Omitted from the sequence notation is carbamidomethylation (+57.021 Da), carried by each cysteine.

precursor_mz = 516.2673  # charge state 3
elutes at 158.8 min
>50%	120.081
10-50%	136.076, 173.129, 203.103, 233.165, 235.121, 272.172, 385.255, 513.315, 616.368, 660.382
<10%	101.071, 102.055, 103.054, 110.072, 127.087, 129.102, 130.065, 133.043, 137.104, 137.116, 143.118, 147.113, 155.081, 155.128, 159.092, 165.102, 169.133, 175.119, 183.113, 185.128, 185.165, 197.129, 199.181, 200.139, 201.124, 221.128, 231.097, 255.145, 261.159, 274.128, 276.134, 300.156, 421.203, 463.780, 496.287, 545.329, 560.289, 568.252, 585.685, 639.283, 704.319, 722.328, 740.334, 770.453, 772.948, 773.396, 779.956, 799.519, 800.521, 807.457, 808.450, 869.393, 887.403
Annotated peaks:
m/z 175.119: y1 +R
m/z 272.172: y2 +P
m/z 385.255: y3 +L
m/z 513.315: y4 +Q
m/z 660.382: y5 +F
m/z 807.457: y6 +F
m/z 235.121: b2 +HP
m/z 568.252: b5 +GFE
m/z 639.283: b6 +A
m/z 740.334: b7 +T
m/z 887.403: b8 +F
m/z 255.145: y2-NH3
m/z 496.287: y4-NH3
m/z 274.128: b3-H2O
m/z 421.203: b4-H2O
m/z 722.328: b7-H2O
m/z 869.393: b8-H2O
m/z 127.087: internal PG-CO
m/z 155.081: internal PG
m/z 276.134: internal FQ
m/z 101.071: immonium Q
m/z 102.055: immonium E
m/z 110.072: immonium H
m/z 120.081: immonium F
Leading candidate: HPGFEATFFQLPR
Estimated probability: 99%
Other contenders: none
Modifications: none; Calculated mass: 1545.7728 Da; Backbone bonds with an ion: 9 of 12

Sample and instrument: The specimen is from Homo sapiens. Experimental condition: material: formalin-fixed paraffin-embedded tumor tissue; clinical group: diffuse large B-cell lymphoma; mixed: patient tumor and super-SILAC cell line standard; extract: tryptic peptides, strong anion exchange fractionation. Digestion of the proteins employed trypsin. Ion dissociation was performed by HCD.